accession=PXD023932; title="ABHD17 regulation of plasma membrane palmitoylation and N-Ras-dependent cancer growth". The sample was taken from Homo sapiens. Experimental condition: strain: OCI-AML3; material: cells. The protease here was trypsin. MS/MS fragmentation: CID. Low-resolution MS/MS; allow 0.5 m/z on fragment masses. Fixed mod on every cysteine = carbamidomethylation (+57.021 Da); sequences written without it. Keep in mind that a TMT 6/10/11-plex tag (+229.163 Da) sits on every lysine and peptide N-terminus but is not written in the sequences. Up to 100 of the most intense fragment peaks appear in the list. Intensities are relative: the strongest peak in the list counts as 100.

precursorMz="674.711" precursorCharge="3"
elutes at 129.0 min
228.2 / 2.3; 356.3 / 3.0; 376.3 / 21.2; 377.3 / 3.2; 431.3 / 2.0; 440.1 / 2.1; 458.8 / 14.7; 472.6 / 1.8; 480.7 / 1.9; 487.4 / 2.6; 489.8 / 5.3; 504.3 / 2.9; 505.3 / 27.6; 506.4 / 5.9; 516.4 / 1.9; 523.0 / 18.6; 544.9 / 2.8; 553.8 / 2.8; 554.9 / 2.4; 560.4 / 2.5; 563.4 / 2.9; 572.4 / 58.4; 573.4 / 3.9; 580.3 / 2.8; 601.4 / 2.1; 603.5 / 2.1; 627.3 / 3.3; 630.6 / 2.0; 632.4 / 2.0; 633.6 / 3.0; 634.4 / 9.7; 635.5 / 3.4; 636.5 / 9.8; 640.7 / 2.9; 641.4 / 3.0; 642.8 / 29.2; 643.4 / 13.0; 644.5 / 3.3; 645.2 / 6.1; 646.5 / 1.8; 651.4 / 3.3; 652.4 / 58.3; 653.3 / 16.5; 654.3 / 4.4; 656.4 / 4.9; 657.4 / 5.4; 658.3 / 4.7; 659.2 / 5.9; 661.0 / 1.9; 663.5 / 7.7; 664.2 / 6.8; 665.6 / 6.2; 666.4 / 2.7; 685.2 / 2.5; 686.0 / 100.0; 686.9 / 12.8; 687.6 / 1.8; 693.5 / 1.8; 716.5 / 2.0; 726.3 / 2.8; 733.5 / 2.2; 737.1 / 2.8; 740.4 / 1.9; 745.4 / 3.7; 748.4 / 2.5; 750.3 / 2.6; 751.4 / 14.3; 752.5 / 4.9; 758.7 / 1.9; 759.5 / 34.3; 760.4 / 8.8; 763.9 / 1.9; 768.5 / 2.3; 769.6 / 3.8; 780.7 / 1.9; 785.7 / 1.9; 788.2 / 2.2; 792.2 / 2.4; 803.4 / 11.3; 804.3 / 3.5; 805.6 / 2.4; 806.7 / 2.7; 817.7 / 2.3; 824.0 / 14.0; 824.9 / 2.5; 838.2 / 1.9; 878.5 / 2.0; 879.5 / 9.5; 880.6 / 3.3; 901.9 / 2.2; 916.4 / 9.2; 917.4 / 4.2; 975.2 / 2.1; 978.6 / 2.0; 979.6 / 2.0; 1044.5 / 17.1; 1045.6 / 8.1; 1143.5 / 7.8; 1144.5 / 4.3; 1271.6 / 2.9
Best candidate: ELSDEIQVQVFEK 0.99
PTMs: only the fixed ones
Share of listed intensity explained: 66%
Cleavages seen: 8 of 12
From protein: Nuclear pore membrane glycoprotein 210 (NUP210, Q8TEM1)
Organism: Homo sapiens
Neutral mass: 2021.111 Da
Residues the ladder does not order: E1-E5
Ions assigned:
505.3,y2
652.4,y3
751.4,y4
879.5,y5
978.6,y6
489.8,y6^2
553.8,y7^2
803.4,b5
916.4,b6
458.8,b6^2
1044.5,b7
523.0,b7^2
1143.5,b8
572.4,b8^2
1271.6,b9
636.5,b9^2
686.0,b10^2
759.5,b11^2
824.0,b12^2
634.4,y3-H2O
376.3,y1 or y4^2
506.4,y2+i
635.5,y3-H2O+i
653.3,y3+i
752.5,y4+i
804.3,b5+i
880.6,y5+i
917.4,b6+i
1045.6,b7+i
1144.5,b8+i